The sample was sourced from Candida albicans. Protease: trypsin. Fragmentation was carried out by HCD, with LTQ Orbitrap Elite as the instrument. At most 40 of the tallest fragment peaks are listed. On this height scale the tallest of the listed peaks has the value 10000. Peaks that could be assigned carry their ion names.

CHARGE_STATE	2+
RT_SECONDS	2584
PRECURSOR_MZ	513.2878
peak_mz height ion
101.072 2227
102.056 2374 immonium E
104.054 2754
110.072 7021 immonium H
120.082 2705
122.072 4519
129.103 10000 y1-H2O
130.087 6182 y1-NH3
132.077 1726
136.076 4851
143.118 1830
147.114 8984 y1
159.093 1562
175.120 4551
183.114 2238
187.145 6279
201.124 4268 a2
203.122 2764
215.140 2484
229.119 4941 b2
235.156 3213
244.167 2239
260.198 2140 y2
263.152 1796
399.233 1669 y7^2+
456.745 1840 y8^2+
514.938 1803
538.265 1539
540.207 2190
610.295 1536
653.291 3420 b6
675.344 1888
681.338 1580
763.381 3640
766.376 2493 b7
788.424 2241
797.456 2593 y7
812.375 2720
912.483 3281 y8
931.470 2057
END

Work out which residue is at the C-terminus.
That is lysine (K).

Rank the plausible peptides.
* LDASHELLK (prob. 99%)

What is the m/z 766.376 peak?
The identity of the m/z 766.376 peak is b7: the first 7 residues (LDASHEL), charge 1+.

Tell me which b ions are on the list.
b2, b6 and b7.